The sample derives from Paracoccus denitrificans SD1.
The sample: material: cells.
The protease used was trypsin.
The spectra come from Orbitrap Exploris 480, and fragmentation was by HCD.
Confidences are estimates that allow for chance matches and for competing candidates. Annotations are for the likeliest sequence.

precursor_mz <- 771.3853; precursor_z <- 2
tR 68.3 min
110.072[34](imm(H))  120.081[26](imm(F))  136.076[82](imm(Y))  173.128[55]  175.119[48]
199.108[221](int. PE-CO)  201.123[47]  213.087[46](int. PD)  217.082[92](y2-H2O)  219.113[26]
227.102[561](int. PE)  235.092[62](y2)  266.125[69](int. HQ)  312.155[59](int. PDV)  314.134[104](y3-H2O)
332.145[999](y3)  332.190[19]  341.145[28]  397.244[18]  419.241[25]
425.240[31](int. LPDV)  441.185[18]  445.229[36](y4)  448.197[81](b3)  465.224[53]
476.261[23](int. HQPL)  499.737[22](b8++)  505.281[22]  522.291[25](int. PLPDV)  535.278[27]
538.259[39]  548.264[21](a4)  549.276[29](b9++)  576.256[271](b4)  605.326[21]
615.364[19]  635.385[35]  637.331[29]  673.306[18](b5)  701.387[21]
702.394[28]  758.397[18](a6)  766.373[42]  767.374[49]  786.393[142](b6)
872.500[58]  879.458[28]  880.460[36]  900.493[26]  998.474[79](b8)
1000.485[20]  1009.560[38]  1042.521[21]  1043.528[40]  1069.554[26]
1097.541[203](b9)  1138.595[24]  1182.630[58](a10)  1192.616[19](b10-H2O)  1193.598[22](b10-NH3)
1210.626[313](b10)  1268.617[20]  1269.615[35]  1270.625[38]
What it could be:
#1 YFHQPLPDVIPES: 99%
Modifications: none
Theoretical neutral mass: 1540.7562 Da
Error: -0.1 ppm
Explained intensity: 78%
Backbone bonds with an ion: 8 of 12
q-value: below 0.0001
Protein match: Amino acid ABC transporter substrate-binding protein, PAAT family (Pden_4667, A1BB34)
Location: 257-269
Species: Paracoccus denitrificans
Observed mass: 1540.756 Da
Stretches of unproven order: Y1-H3, P7-D8, E12-S13
Probable co-eluting peptide: TVSPEDAPDQPEYIEVSFER, 3+, precursor 770.02. Ions: y1 175.12, b2 201.12, y4 538.26, y5 637.33, y6 766.37, y7 879.46, y8 1042.52, y10 1268.62